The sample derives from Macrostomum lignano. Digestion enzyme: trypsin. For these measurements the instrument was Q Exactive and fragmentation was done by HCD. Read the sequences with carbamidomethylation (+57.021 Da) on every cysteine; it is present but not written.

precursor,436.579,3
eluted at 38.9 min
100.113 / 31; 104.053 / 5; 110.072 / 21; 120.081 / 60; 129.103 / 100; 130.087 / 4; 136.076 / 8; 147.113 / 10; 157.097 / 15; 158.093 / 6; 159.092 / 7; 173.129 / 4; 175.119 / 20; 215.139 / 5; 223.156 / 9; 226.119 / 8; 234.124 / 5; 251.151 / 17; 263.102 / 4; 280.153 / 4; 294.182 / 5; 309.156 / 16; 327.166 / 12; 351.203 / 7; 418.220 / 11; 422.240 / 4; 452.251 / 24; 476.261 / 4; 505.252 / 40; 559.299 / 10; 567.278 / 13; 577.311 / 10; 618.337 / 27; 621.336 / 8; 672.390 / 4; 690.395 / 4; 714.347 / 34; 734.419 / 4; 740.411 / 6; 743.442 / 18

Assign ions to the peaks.
110.072 imm. H, 158.093 y1-NH3, 159.092 imm. W, 175.119 y1, 223.156 a2, 251.151 b2, 280.153 b5-H2O²⁺, 309.156 internal PQT-H2O, 327.166 internal PQT, 418.220 y3, 476.261 b4, 505.252 y4, 559.299 b5-H2O, 577.311 b5, 618.337 y5, 672.390 b6-H2O, 690.395 b6

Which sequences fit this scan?
LHPQTIISGWR
Conf.: secure, 99%

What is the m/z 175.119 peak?
It is y1 at m/z 175.119: the last residue (R), charge 1+.

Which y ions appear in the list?
y1, y3, y4 and y5.

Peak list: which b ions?
b2, b4, b5 and b6.